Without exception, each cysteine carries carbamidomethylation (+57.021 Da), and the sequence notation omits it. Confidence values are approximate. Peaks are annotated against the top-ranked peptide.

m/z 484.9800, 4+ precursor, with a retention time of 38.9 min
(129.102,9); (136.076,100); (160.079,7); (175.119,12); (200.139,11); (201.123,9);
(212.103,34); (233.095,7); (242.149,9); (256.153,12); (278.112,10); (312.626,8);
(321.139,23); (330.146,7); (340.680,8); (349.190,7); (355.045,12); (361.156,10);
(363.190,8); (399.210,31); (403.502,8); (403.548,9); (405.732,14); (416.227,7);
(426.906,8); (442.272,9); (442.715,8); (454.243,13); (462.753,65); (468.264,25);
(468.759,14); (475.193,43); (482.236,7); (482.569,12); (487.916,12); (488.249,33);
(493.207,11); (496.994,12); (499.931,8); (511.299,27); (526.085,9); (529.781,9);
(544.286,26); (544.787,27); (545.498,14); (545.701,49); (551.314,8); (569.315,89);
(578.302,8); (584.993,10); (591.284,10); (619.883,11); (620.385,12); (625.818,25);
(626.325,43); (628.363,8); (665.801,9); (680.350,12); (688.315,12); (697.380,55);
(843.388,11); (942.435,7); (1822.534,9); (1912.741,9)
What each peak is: 136.076 imm. Y; 175.119 y(1); 201.123 internal IS; 212.103 internal NP; 233.095 b(2); 242.149 internal LQ; 278.112 internal YN; 340.680 y(6)-17(2+); 349.190 y(6)(2+); 361.156 b(3); 363.190 y(9)(3+); 399.210 y(3); 405.732 y(7)(2+); 454.243 y(8)-17(2+); 462.753 y(8)(2+); 475.193 b(4); 544.286 y(9)(2+); 544.787 y(9)(2+) 13C; 569.315 y(5); 625.818 y(10)(2+); 680.350 y(6)-17; 697.380 y(6)
Sequence: MTQNPN(deam)YYNLQGISHR [70%]; or MTQN(deam)PNYYNLQGISHR [25%]
The doubt is over which residue is modified.
Measured neutral mass: 1935.891 Da

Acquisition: The origin of the sample is Homo sapiens. Peptides were generated by digestion with trypsin. Fragmentation mode: HCD.